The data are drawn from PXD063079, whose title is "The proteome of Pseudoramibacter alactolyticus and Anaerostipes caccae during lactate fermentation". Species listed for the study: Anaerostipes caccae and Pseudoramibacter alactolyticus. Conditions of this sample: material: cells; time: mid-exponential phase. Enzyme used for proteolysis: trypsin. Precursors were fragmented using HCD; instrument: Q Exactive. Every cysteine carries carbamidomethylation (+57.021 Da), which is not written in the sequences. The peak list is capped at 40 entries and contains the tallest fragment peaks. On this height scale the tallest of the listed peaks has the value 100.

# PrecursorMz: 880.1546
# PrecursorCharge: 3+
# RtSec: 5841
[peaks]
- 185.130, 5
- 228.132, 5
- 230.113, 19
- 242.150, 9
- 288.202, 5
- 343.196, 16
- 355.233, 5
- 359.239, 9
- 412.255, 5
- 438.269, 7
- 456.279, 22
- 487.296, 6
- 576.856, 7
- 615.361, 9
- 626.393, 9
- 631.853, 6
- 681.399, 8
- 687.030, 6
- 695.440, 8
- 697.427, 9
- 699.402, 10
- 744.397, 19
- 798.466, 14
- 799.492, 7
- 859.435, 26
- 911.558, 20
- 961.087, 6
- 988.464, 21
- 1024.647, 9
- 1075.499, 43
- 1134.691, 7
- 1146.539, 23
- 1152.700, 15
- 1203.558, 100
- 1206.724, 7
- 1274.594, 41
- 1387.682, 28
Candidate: TGALLTAAVLIGAVLAGASEDEQQALR (confidence 99%)
Modifications: none
Chemical formula: C114H196N32O39
Monoisotopic mass: 2637.4337 Da
Backbone bonds with an ion: 20 of 26
Protein match: Farnesyl diphosphate synthase (HMP0721_0543, E6MEW0)
Precursor neutral mass: 2637.442 Da
What each peak is:
  1203.56 y11
  1075.50 y9
  1274.59 y12
  1387.68 y13
  859.44 y7
  1146.54 y10
  456.28 b5
  988.46 y8
  911.56 b10
  744.40 y6
  230.11 b3
  343.20 b4
  1152.70 b13
  798.47 b9
  699.40 b8
  615.36 y5
  359.24 y3
  1024.65 b11
  242.15 GAL internal
  681.40 b8-H2O
  438.27 b5-H2O
  1134.69 b13-H2O
  487.30 y4
  228.13 GAV internal
  355.23 GALL internal
  288.20 y2
  185.13 AL internal